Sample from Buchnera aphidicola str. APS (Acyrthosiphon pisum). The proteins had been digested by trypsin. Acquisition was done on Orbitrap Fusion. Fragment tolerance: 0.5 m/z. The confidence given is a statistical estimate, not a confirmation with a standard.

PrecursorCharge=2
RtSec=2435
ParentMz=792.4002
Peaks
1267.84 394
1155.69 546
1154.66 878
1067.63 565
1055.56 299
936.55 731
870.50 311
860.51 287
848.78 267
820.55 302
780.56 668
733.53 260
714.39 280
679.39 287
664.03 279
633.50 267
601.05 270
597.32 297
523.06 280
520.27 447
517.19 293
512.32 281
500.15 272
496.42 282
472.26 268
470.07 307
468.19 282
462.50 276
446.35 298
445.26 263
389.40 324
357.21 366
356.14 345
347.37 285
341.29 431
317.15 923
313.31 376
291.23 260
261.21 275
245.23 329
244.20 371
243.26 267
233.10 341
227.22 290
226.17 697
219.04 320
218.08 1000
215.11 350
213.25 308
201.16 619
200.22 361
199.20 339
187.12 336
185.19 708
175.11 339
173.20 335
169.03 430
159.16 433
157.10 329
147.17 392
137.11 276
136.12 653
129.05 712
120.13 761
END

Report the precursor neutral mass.
Taking the proton mass 1.00728 off the m/z and then multiplying by 2 gives 1582.786 Da.

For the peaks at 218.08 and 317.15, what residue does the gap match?
Difference 99.07, in line with valine (V) (residue mass 99.07).

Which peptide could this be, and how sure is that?
GC(cam)VISMGVFIGQSTK
Confidence: confident, 99%

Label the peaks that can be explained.
120.13 Imm-F; 147.17 y1; 218.08 b2; 317.15 b3; 445.26 y4-H2O; 446.35 y4-NH3; 517.19 b5; 520.27 y5; 633.50 y6; 780.56 y7; 936.55 y9; 1067.63 y10; 1154.66 y11; 1155.69 y11 13C; 1267.84 y12

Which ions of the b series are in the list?
b2, b3 and b5.

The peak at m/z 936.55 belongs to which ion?
It is y9 at m/z 936.55: the last 9 residues (GVFIGQSTK), charge 1+.

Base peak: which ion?
m/z 218.08 corresponds to b2, i.e. the first 2 residues (GC), charge 1+.

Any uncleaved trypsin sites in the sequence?
No missed sites.